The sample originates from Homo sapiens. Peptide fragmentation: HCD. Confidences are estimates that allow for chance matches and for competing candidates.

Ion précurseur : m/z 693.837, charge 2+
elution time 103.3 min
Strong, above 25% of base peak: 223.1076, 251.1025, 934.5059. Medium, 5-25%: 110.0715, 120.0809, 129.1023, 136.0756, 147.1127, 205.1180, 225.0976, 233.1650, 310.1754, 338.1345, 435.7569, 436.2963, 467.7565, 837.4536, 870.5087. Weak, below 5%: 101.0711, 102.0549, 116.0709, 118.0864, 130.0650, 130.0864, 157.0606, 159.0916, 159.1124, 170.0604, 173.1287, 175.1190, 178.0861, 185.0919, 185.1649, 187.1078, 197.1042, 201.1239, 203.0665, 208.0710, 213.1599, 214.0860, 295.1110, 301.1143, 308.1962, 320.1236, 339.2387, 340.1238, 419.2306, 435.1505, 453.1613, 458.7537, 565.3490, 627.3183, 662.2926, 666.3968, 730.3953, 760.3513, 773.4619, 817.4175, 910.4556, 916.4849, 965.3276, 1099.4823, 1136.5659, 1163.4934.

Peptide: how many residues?
Residues: 12.

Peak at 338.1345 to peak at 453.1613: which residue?
Measured gap 115.0268 versus residue mass 115.0269: a match to aspartate (D).

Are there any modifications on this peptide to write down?
Yep: oxidation on M10.

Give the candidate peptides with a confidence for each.
SYSDPPLKFM(ox)SV
Estimated probability: 0.99
Lower-ranked matches: nothing close

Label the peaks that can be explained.
118.0864 y1; 120.0809 F immonium; 136.0756 Y immonium; 187.1078 y2-H2O; 203.0665 int SD; 205.1180 y2; 223.1076 a2; 251.1025 b2; 295.1110 int FM(ox); 308.1962 int PPL; 320.1236 b3-H2O; 338.1345 b3; 339.2387 int PLK; 419.2306 y7++; 435.1505 b4-H2O; 435.7569 y8-CH4SO++; 453.1613 b4; 458.7537 y8-H2O++; 467.7565 y8++; 627.3183 y5; 730.3953 int PPLKFM(ox); 760.3513 b7; 837.4536 y7; 870.5087 y8-CH4SO; 934.5059 y8; 1136.5659 y10

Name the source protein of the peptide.
Heterogeneous nuclear ribonucleoprotein F (HNRNPF, P52597), residues 193 to 204.